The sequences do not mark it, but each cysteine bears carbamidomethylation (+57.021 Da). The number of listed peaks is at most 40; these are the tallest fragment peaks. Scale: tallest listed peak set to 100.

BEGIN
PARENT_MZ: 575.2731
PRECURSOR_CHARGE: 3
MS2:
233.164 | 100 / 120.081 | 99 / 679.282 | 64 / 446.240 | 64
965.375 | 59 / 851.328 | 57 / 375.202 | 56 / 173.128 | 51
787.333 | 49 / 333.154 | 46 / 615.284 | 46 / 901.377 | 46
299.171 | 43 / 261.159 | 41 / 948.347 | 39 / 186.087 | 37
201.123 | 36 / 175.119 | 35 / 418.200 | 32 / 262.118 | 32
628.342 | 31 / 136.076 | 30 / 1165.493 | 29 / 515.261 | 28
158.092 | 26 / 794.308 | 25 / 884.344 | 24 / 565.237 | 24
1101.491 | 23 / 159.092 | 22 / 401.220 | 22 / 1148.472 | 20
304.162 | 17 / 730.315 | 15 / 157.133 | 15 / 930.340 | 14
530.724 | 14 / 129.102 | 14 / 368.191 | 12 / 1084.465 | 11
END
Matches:
- IFNAISLNGDNM(ox)NER (99%)
Modified residues: oxidation on M12
Error: -1.2 ppm
Explained intensity: 87%
Bonds covered: 12 of 14
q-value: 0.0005
Measured neutral mass: 1722.797 Da
Ion assignments: 175.119 is y1, 304.162 is y2, 418.200 is y3, 565.237 is y4, 679.282 is y5, 794.308 is y6, 851.328 is y7, 965.375 is y8, 1165.493 is y10, 261.159 is b2, 375.202 is b3, 446.240 is b4, 158.092 is y1-NH3, 615.284 is y5-CH4SO, 730.315 is y6-CH4SO, 787.333 is y7-CH4SO, 901.377 is y8-CH4SO, 948.347 is y8-NH3, 530.724 is y9-H2O++, 1101.491 is y10-CH4SO, 1148.472 is y10-NH3, 628.342 is b6-H2O, 233.164 is a2, 173.128 is internal IS-CO, 186.087 is internal NA, 201.123 is internal IS, 262.118 is internal FN, 299.171 is internal NAI, 333.154 is internal FNA, 120.081 is Imm-F

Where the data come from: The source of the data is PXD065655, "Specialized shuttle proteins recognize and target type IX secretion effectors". Organism(s): Flavobacterium johnsoniae. Cells cross-linked with DSSO, lysed in DDM, anti-GFP agarose pull-down, short SDS-PAGE stacking, in-gel trypsin digest; nanoLC C18 50 cm, Q Exactive Plus, data-dependent top-10 HCD, label-free quantification. Conditions of this sample: strain: CJ1827 (streptomycin-resistant derivative of ATCC 17061); material: cell lysate; medium: Casitone Yeast Extract (CYE); extract: anti-GFP co-immunoprecipitation after DSSO cross-linking. Proteins were subjected to digestion with trypsin. What were the spectra measured on? Q Exactive Plus. Processing: isotope clusters collapsed and converted to charge 1; other peaks left as measured.